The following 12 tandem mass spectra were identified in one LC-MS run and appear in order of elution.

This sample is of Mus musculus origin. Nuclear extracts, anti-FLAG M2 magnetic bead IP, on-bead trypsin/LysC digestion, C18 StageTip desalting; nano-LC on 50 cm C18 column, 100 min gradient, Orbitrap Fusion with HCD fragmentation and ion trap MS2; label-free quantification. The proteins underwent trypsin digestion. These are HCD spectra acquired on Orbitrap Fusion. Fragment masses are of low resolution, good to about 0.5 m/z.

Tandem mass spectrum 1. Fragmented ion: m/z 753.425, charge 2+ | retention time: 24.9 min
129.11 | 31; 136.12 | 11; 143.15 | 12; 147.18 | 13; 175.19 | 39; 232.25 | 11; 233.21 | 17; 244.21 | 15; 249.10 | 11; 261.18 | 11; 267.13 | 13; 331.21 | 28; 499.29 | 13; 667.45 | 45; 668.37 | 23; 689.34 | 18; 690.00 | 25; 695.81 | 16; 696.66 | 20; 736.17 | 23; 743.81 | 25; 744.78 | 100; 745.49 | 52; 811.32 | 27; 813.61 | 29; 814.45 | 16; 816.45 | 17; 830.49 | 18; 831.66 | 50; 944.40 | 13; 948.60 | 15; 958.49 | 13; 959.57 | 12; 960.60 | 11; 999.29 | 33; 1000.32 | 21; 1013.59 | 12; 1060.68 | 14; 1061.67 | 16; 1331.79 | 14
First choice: LYASLKELAGERR, 90%
Modified residues: none; Chemical formula: C66H112N20O20
Fragment assignments:
136.12: imm. Y
175.19: y1+
249.10: a2+
331.21: y2+
499.29: y4-H2O+
744.78: p-H2O++
830.49: y7+
958.49: y8+
1331.79: b12+

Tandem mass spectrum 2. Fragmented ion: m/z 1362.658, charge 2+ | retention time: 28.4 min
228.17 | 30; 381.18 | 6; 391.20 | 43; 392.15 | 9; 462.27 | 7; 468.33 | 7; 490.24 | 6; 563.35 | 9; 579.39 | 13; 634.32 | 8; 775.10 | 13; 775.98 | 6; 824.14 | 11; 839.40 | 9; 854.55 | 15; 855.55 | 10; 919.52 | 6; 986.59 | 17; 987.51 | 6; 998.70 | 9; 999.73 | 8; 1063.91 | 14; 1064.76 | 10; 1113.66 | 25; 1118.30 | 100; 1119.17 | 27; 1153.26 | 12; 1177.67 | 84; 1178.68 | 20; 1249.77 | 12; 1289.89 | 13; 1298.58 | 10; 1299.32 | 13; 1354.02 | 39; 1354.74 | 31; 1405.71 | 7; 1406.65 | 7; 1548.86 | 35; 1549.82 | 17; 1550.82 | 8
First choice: LNYVPLEKQEEERQEGGQSESFK, 90%
Modified residues: none; Chemical formula: C117H182N32O43
Fragment assignments:
228.17: b2+
381.18: y3+
391.20: b3+
392.15: b3+ 13C
462.27: a4+
490.24: b4+
579.39: y5-H2O+
839.40: y8+
1118.30: y19++
1289.89: b22++
1354.02: p-H2O++

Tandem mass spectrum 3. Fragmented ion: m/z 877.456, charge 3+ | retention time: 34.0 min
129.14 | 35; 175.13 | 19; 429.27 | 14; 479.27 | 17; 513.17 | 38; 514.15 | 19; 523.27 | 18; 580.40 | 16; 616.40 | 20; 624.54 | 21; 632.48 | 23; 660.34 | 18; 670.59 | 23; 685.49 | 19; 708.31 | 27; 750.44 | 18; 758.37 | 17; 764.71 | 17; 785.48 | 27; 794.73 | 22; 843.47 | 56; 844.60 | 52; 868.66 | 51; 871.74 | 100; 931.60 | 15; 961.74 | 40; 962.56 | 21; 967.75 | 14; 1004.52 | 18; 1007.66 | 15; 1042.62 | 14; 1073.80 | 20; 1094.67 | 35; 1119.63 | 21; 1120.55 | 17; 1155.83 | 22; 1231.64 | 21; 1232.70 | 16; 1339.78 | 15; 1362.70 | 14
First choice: QSRLPASNTSLLDKDGIFAHSASSK, 90%
Modified residues: none; Chemical formula: C112H184N34O39
Fragment assignments:
129.14: y1-H2O+
479.27: y5+
616.40: y6+
624.54: y12++
660.34: y19+++
871.74: p-H2O+++
1004.52: y10+
1042.62: b10+
1073.80: y21++
1119.63: y11+
1120.55: y11+ 13C
1155.83: b22++ or b11+
1362.70: y13+

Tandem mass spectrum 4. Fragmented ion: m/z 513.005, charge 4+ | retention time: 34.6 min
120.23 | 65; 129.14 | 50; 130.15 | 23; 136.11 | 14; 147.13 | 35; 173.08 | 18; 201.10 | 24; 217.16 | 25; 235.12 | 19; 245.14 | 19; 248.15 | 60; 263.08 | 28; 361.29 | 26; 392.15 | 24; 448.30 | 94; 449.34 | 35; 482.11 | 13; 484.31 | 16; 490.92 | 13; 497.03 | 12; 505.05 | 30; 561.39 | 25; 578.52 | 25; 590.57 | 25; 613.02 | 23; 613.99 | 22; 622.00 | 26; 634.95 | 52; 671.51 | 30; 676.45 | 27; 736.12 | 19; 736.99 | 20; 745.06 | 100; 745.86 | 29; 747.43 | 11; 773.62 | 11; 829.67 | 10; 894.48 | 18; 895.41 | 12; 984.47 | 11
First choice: FDELKEQHQSMDISLTK, 99%
Modified residues: none; Chemical formula: C88H141N23O31S
Fragment assignments:
120.23: imm. F
129.14: y1-H2O+
147.13: y1+
235.12: a2+
245.14: b2-H2O+
248.15: y2+
263.08: b2+
361.29: y3+
392.15: b3+
448.30: y4+
449.34: y4+ 13C
497.03: b12+++
561.39: y5+
578.52: b9++
613.02: b10-H2O++
622.00: b10++
634.95: y16+++ or b16+++
676.45: y6+
745.06: b12++
829.67: y14++
894.48: y8+
895.41: y8+ 13C

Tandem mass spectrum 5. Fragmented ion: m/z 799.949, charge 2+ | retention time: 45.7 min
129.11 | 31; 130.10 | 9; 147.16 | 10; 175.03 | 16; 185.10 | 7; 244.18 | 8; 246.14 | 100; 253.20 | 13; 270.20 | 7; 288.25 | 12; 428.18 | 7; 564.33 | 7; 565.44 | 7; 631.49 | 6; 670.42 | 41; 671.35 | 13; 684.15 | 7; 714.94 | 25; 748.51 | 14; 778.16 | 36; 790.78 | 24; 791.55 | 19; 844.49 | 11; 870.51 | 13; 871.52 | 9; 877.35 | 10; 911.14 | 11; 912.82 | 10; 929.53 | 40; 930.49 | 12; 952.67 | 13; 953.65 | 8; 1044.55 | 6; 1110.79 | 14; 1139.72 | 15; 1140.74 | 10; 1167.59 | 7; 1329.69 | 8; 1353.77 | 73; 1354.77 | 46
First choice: IRLTADLSPGTIDAR, 90%
Modified residues: none; Chemical formula: C68H119N21O23
Fragment assignments:
175.03: y1+
246.14: y2+
253.20: b2-NH3+
270.20: b2+
670.42: b6+
671.35: b6+ 13C
790.78: p-H2O++
870.51: b8+
871.52: b8+ 13C
929.53: y9+
930.49: y9+ 13C
1044.55: y10+
1329.69: y13+
1353.77: b13+
1354.77: b13+ 13C

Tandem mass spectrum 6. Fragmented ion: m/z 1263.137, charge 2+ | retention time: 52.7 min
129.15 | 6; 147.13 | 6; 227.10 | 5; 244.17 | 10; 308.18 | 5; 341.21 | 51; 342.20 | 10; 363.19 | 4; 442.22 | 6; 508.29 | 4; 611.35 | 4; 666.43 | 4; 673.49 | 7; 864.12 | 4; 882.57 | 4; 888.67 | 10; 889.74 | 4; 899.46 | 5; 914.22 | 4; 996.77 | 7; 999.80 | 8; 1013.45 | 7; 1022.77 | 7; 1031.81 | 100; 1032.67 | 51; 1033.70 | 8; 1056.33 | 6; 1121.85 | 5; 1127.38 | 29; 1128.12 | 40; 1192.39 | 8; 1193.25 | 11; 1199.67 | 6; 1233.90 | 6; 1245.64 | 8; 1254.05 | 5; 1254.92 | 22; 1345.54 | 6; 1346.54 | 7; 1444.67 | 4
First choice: KGPQTVNSSSIYSMYLQQATPPK, 90%
Modified residues: none; Chemical formula: C111H177N29O36S
Fragment assignments:
129.15: y1-H2O+
147.13: y1+
227.10: y2-NH3+
244.17: y2+
341.21: y3+
442.22: y4+
611.35: b6+
899.46: b9+
1245.64: b12-NH3+ or y11-H2O+
1254.05: p-H2O++

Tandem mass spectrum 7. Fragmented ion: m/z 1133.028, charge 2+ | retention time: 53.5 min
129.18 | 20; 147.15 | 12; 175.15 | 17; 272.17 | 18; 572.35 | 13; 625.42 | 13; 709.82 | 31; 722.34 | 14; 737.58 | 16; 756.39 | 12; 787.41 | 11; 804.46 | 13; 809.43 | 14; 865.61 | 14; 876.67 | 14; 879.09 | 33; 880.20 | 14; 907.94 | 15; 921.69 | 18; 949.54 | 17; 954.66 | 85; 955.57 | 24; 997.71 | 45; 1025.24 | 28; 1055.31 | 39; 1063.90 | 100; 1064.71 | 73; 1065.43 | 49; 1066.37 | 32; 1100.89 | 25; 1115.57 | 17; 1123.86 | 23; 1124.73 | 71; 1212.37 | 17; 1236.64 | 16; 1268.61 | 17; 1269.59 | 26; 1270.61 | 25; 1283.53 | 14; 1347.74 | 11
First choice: YSSSSLFEQLEEKTKECEK, 90%
Modified residues: none; Chemical formula: C97H153N23O37S
Fragment assignments:
129.18: y1-H2O+
147.15: y1+
625.42: b6+
737.58: y6+
865.61: y7+
1236.64: y10+
1347.74: y11-NH3+

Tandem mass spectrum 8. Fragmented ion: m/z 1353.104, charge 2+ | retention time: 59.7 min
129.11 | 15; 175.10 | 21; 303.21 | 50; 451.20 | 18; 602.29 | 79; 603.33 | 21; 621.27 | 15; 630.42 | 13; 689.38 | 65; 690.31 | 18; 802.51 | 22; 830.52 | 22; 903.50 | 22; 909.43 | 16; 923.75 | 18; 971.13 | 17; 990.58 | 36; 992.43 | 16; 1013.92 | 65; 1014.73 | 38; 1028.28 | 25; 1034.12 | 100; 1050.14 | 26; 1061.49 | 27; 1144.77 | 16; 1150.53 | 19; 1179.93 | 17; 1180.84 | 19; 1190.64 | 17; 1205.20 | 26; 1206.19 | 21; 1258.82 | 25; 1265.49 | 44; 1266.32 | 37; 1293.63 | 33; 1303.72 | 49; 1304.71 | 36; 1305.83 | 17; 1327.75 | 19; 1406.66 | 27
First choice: FSDTSTPQNTGYLCEASTLSPSDQR, 99%
Modified residues: none; Chemical formula: C112H173N31O45S
Fragment assignments:
175.10: y1+
303.21: y2+
451.20: b4+
602.29: y5+
603.33: y5+ 13C
621.27: b6-H2O+
689.38: y6+
690.31: y6+ 13C
802.51: y7+
903.50: y8+
990.58: y9+
1034.12: y19++
1061.49: b10-H2O+ or y10+
1190.64: y11+
1293.63: y12+
1406.66: y13+

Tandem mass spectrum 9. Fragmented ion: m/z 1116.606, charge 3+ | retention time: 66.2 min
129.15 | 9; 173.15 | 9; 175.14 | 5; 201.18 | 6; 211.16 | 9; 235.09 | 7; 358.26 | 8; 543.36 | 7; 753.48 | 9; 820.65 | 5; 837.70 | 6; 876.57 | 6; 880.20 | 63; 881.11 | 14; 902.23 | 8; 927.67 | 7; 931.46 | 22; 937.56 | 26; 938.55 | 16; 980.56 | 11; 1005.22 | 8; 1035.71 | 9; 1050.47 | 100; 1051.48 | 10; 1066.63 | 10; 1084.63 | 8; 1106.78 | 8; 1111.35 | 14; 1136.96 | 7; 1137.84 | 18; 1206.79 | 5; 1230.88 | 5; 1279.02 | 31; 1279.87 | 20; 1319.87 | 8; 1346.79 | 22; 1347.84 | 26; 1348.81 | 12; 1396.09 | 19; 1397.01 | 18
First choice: TVPLFPHPSVPSLSPTESKPALQPSPPTSPVR, 90%
Modified residues: none; Chemical formula: C153H243N39O45
Fragment assignments:
173.15: a2+
175.14: y1+
201.18: b2+
753.48: y7+
937.56: y9+
938.55: y9+ 13C
1050.47: b20++
1136.96: y22++
1279.02: y25++
1346.79: y13+
1396.09: y27++

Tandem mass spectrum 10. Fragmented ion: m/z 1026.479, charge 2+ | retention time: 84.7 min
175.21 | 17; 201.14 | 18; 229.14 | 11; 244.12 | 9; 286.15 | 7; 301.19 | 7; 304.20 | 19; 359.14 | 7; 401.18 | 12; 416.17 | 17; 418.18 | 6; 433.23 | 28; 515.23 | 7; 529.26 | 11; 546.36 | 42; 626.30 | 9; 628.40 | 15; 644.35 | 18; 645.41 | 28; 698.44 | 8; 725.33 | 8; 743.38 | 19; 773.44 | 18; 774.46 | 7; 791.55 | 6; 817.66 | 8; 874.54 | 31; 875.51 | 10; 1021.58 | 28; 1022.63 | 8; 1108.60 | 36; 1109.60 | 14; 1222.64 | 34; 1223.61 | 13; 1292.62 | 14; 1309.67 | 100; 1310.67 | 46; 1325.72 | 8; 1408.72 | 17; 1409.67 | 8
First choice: DLGDQDVSNSFTQVLEER, 99%
Modified residues: none; Chemical formula: C85H134N24O35
Fragment assignments:
175.21: y1+
201.14: a2+
229.14: b2+
304.20: y2+
401.18: b4+
416.17: y3-NH3+
433.23: y3+
529.26: b5+
546.36: y4+
626.30: b6-H2O+
628.40: y5-NH3+
644.35: b6+
645.41: y5+
725.33: b7-H2O+
743.38: b7+
773.44: y6+
774.46: y6+ 13C
817.66: y14-H2O++
874.54: y7+
875.51: y7+ 13C
1021.58: y8+
1022.63: y8+ 13C
1108.60: y9+
1109.60: y9+ 13C
1222.64: y10+
1223.61: y10+ 13C
1292.62: y11-NH3+
1309.67: y11+
1310.67: y11+ 13C
1408.72: y12+
1409.67: y12+ 13C

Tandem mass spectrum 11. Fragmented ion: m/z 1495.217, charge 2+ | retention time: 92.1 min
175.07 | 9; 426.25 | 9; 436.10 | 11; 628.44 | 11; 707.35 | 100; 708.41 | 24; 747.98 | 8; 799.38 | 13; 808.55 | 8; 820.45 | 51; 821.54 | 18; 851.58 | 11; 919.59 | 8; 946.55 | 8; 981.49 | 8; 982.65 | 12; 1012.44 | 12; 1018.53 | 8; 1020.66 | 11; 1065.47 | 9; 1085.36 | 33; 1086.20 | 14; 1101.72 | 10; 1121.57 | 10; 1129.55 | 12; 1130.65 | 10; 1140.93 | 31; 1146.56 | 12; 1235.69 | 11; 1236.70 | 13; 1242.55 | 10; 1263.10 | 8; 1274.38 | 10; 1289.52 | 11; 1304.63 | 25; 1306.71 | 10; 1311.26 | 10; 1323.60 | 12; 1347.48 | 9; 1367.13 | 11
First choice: SDNFNTGNMTVLSPYLNTTVLPSSSSSR, 90%
Modified residues: none; Chemical formula: C126H201N35O47S
Fragment assignments:
175.07: a2+ or y1+
436.10: y4+ or a4+
707.35: y7+
708.41: y7+ 13C
820.45: y8+
821.54: y8+ 13C
919.59: y9+
981.49: b9+
1020.66: y10+
1065.47: b10-NH3+
1121.57: y11+
1235.69: y12+

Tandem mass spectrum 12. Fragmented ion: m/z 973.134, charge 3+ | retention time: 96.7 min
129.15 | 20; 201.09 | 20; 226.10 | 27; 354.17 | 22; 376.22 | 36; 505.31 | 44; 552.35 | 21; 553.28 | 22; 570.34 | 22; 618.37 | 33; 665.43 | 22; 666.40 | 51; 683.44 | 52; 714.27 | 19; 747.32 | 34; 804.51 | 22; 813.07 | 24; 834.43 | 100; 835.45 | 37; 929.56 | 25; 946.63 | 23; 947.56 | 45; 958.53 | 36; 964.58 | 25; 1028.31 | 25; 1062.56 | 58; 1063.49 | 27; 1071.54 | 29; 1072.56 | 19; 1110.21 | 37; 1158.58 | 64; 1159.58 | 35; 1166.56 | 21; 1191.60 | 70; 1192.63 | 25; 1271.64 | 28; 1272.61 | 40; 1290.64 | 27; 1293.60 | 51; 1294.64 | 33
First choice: KLELADYLCEDPQQLSLEDTFSTMK, 90%
Modified residues: none; Chemical formula: C127H201N29O45S2
Fragment assignments:
129.15: y1-H2O+
354.17: b3-NH3+
714.27: y6+
813.07: y14++
929.56: b8-NH3+
946.63: b8+
958.53: y8+
1071.54: y9+
1072.56: y9+ 13C
1158.58: y10+
1159.58: y10+ 13C
1271.64: y11+
1293.60: b11+
1294.64: b11+ 13C